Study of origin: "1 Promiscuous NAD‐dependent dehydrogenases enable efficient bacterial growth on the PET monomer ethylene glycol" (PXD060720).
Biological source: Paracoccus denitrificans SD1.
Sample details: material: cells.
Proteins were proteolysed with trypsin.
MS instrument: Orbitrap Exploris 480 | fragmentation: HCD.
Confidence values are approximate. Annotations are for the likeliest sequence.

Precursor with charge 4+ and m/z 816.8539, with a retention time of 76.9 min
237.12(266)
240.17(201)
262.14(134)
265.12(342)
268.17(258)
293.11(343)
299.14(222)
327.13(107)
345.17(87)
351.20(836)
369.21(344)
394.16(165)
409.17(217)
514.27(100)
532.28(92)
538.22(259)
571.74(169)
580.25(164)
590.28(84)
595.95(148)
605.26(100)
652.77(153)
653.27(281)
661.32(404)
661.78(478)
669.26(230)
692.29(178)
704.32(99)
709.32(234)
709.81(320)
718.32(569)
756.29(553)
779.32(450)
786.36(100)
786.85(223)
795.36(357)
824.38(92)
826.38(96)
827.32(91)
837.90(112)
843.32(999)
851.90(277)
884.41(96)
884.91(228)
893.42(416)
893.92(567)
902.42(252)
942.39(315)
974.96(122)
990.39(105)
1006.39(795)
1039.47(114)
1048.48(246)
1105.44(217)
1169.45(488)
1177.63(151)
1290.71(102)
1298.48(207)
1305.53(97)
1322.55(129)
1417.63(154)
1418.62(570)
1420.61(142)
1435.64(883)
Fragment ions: 262.14 (y2), 409.17 (y3), 538.22 (y4), 669.26 (y5), 756.29 (y6), 843.32 (y7), 1006.39 (y8), 1169.45 (y9), 1298.48 (y10), 580.25 (b10++), 1322.55 (b11), 661.78 (b11++), 1435.64 (b12), 718.32 (b12++), 795.36 (b14++), 851.90 (b15++), 902.42 (b16++), 1048.48 (b18++), 345.17 (y3-CH4SO), 605.26 (y5-CH4SO), 692.29 (y6-CH4SO), 779.32 (y7-CH4SO), 942.39 (y8-CH4SO), 1105.44 (y9-CH4SO), 571.74 (b10-NH3++), 1305.53 (b11-NH3), 652.77 (b11-H2O++), 653.27 (b11-NH3++), 1417.63 (b12-H2O), 1418.62 (b12-NH3), 709.32 (b12-H2O++), 709.81 (b12-NH3++), 786.36 (b14-H2O++), 786.85 (b14-NH3++), 893.42 (b16-H2O++), 974.96 (b17-H2O++), 1039.47 (b18-H2O++), 237.12 (int(TY-CO)), 265.12 (int(TY)), 268.17 (int(IPG)), 293.11 (int(EY)), 299.14 (int(YY-CO)), 327.13 (int(YY)), 369.21 (int(PGIT)), 394.16 (int(TYE)), 532.28 (int(PGITY)), 661.32 (int(PGITYE)), 826.38 (int(PWHEYI)), 893.92 (b16-H2O++ 13C)
Rank 1: QASADHPWHEYIPGITYEYYSSMEM(+15.99)DK - very strong, 98%
Modified residues: oxidation on M25 | Calculated monoisotopic mass: 3263.3852 Da | Error: +0.4 ppm | Source protein: Extracellular solute-binding protein, family 5 (Pden_1671, A1B2M4) | Taxon: Paracoccus denitrificans | Neutral mass: 3263.386 Da | Stretches of unproven order: Q1-E10, P13-G14, D26-K27